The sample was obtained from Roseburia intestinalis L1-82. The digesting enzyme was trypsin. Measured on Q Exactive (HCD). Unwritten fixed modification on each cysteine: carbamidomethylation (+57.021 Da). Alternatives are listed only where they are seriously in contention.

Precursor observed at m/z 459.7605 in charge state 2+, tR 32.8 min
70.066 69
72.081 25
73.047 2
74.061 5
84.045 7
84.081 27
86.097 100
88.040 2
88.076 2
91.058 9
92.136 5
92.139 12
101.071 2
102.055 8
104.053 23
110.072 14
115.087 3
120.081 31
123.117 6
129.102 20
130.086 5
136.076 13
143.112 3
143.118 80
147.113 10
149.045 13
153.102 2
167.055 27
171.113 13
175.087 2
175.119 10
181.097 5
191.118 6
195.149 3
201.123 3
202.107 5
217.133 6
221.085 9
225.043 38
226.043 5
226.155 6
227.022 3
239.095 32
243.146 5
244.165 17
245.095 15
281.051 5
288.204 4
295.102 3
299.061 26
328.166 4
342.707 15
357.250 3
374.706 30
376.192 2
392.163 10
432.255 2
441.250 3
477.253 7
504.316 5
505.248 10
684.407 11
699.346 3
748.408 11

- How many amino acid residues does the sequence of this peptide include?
  8 amino acid residues.

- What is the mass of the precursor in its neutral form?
  917.506 Da = 2 × (m/z − 1.00728).

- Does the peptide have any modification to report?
  Yes, it is modified: oxidation on M4.

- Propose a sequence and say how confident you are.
  GLPM(ox)FLPK
Conf.: very strong, 99%
Runners-up: none

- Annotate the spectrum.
  immonium P (70.066), immonium K-NH3 (84.081), immonium L/I (86.097), immonium M (104.053), immonium F (120.081), y1-H2O (129.102), y1-NH3 (130.086), a2 (143.118), y1 (147.113), b2-H2O (153.102), b2 (171.113), y2-H2O (226.155), y2 (244.165), PM(ox) internal (245.095), y6-CH4SO 2+ (342.707), y3 (357.250), y6 2+ (374.706), PM(ox)F internal (392.163), y4 (504.316), LPM(ox)F internal (505.248), y6-CH4SO (684.407), y6 (748.408)

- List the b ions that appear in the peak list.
  b2.

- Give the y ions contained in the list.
  y1, y2, y3, y4 and y6.

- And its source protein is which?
  Threonine--tRNA ligase (thrS, C7G5W0), residues 202 to 209.

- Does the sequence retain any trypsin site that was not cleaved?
  No missed sites.